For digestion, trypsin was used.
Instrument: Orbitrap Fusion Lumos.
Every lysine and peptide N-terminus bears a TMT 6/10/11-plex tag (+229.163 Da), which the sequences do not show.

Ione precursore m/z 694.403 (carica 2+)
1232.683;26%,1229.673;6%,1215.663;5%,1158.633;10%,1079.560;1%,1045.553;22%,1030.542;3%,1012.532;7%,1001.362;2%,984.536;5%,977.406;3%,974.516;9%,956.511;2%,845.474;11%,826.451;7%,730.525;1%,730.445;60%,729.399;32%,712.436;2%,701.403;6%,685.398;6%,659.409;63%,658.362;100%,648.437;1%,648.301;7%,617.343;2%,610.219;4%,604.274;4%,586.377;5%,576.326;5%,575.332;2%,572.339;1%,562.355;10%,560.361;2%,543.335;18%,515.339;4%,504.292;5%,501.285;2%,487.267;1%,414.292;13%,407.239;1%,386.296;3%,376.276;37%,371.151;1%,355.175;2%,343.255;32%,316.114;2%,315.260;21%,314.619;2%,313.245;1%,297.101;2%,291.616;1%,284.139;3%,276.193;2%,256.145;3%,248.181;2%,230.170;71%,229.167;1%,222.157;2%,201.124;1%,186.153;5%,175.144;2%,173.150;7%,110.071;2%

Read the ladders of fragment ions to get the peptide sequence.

For the precursor at m/z 694.403 in charge state 2+, the neutral mass is 1386.791 Da.

y series, read from the C-terminus, starting from water plus a proton (19.018):
y1 376.276: +357.258 = K(+229.16)
y2 562.355: +186.079 = W
y3 659.409: +97.054 = P
y4 730.445: +71.036 = A
y5 845.474: +115.029 = D
y6 974.516: +129.042 = E
y7 1045.553: +71.037 = A
Remainder from the last y ion to MH+: 342.25 = L/I with the terminal +229.16

Reading the b ions from the N-terminus, with a proton (1.007) as the start:
b1 343.255: +342.248 = L/I with the terminal +229.16
b2 414.292: +71.037 = A
b3 543.335: +129.043 = E
b4 658.362: +115.027 = D
b5 729.399: +71.037 = A
b6 826.451: +97.052 = P
b7 1012.532: +186.081 = W
MH+ - H2O - last b ion: 357.26 = K(+229.16)

Result: LAEDAPWK, 1386.791 Da (calculated). Telling L from I takes more than these masses.

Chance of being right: 0.99
Explained peaks:
658.362 → b(4)
230.170 → cleaved tag
659.409 → y(3)
730.445 → y(4)
376.276 → y(1)
729.399 → b(5)
343.255 → b(1)
1045.553 → y(7)
315.260 → a(1)
543.335 → b(3)
414.292 → b(2)
845.474 → y(5)
562.355 → y(2)
974.516 → y(6)
826.451 → b(6)
1012.532 → b(7)
685.398 → precursor-18^2
701.403 → a(5)
984.536 → a(7)
515.339 → a(3)
386.296 → a(2)
284.139 → int(PW)
256.145 → int(PW-28)
316.114 → int(AED)
956.511 → y(6)-18
355.175 → int(APW)
712.436 → y(4)-18